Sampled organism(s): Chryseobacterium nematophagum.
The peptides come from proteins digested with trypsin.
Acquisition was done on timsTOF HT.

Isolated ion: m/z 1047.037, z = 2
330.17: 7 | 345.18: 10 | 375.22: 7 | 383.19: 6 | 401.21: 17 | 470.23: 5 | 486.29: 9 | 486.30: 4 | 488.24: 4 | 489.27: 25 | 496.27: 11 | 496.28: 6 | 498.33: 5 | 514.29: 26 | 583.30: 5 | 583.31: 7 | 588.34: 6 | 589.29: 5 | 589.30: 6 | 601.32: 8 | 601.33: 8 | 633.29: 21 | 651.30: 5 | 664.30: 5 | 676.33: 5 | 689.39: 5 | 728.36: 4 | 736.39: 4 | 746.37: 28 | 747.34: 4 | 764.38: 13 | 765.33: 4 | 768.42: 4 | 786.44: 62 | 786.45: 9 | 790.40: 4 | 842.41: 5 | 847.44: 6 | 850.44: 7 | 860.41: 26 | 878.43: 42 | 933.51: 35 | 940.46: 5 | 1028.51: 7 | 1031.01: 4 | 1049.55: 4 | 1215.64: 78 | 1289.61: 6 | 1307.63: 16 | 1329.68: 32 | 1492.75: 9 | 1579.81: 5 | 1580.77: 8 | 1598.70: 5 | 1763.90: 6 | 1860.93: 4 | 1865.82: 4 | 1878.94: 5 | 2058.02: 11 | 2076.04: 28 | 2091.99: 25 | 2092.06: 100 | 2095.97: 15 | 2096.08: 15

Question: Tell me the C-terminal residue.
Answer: Lysine, written K.

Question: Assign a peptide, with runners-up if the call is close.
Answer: TIDALSYNPANFPTVNVEK, probability 99%

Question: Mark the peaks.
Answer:
- 375.22: y3
- 489.27: y4
- 588.34: y5
- 689.39: y6
- 786.44: y7
- 933.51: y8
- 1215.64: y11
- 1329.68: y12
- 1492.75: y13
- 790.40: y14^2
- 1763.90: y16
- 1878.94: y17
- 330.17: b3
- 401.21: b4
- 514.29: b5
- 601.32: b6
- 764.38: b7
- 878.43: b8
- 1307.63: b12
- 768.42: y7-H2O
- 1860.93: y17-H2O
- 383.19: b4-H2O
- 496.27: b5-H2O
- 583.31: b6-H2O
- 746.37: b7-H2O
- 860.41: b8-H2O
- 1028.51: b10-H2O
- 1289.61: b12-H2O
- 736.39: a7
- 850.44: a8

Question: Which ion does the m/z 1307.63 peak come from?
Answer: The ion observed at m/z 1307.63 is b12. It represents the first 12 residues (TIDALSYNPANF), charge 1+.

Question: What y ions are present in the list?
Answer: y3, y4, y5, y6, y7, y8, y11, y12, y13, y14, y16 and y17.

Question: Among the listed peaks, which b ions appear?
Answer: b3, b4, b5, b6, b7, b8 and b12.

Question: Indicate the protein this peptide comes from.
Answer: Outer membrane lipoprotein carrier protein LolA (D1632_06185, A0A3M7LCP9), residues 129 to 147.